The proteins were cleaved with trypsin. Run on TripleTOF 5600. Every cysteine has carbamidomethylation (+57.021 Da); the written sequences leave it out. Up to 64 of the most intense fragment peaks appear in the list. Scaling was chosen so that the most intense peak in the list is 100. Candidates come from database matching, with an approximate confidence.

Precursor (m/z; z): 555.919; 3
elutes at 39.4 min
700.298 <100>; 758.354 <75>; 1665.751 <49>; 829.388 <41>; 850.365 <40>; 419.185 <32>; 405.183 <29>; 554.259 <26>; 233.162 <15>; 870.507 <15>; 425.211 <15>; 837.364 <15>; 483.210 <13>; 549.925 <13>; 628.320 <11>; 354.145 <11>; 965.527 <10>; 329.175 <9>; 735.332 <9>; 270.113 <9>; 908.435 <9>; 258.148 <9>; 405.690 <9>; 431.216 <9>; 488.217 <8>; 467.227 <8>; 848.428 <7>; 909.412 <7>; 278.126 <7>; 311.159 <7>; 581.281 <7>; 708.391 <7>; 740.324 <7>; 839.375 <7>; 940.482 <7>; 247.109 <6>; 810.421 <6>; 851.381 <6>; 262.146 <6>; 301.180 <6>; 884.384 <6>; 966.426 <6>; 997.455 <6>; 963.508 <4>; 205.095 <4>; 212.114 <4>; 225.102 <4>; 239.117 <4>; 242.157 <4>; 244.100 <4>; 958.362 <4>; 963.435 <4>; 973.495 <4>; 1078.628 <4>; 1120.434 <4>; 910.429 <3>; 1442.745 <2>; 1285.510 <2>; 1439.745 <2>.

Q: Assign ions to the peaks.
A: y2 at 262.146; y3 at 425.211; y4 at 554.259; y6 at 758.354; y7 at 829.388; y8 at 966.426; b6 at 700.298; b7 at 837.364; b7 2+ at 419.185; b9 2+ at 483.210; y6-H2O at 740.324; a2 at 247.109; prec-H2O 3+ at 549.925; int GF at 205.095

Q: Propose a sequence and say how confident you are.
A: [-17.0265]-QYRPGDHAGFEYSR
How sure: 99%
Runners-up: nothing close

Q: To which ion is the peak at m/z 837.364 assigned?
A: The ion b7 gives the peak at m/z 837.364; it corresponds to the first 7 residues (QYRPGDH), charge 1+.

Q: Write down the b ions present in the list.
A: b6, b7 and b9.

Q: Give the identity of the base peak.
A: Ion b6 is the peak at m/z 700.298: the first 6 residues (QYRPGD), charge 1+.